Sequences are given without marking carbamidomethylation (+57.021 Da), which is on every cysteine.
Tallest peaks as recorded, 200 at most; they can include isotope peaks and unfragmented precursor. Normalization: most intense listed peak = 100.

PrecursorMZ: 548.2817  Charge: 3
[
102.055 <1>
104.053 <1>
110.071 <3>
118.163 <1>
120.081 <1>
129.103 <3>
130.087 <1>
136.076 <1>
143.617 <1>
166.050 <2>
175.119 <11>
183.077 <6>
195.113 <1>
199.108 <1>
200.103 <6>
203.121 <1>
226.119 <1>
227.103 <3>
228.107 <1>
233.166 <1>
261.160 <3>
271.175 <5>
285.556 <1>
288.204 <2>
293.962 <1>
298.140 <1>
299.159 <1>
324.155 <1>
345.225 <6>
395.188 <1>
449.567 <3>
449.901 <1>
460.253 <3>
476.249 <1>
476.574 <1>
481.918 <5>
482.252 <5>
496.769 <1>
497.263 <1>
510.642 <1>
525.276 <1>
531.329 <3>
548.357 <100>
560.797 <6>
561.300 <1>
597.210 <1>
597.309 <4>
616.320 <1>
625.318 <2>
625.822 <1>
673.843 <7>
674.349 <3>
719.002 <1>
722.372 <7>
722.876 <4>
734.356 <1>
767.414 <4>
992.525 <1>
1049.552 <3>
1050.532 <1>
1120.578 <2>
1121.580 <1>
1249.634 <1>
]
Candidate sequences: {"AQPPEAGPQGLHDLGR": "99%"}
Mods: none | Monoisotopic mass: 1641.8223 Da | Mass error: +0.6 ppm | Intensity explained: 45% | Bonds covered: 11 of 15 | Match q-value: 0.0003 | Measured neutral mass: 1641.823 Da
Assigned peaks: y1 = 175.12; y3 = 345.23; y4 = 460.25; y5 = 597.31; y5^2+ = 299.16; y7 = 767.41; y9 = 992.53; y9^2+ = 496.77; y10 = 1049.55; y10^2+ = 525.28; y11 = 1120.58; y11^2+ = 560.80; y12 = 1249.63; y12^2+ = 625.32; y13^2+ = 673.84; y13^3+ = 449.57; y14^2+ = 722.37; y14^3+ = 481.92; b2 = 200.10; y12-H2O^2+ = 616.32; b2-NH3 = 183.08; internal PP = 195.11; internal PE-CO = 199.11; internal QP = 226.12; internal PE = 227.10; internal PEA = 298.14; internal PPE = 324.16; imm E = 102.06; imm H = 110.07; internal PE isotope = 228.11; y13^3+ isotope = 449.90; y14^3+ isotope = 482.25; y11^2+ isotope = 561.30; y12^2+ isotope = 625.82; y13^2+ isotope = 674.35; y14^2+ isotope = 722.88; y11 isotope = 1121.58

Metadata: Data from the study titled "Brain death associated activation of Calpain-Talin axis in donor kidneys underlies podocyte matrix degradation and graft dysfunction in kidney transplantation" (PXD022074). This one is from Homo sapiens. Conditions of this sample: run type: fraction series; material: kidney cortex biopsy, pooled; fraction: gel slice 08. Cleaved with trypsin. Acquisition was done on Q Exactive HF.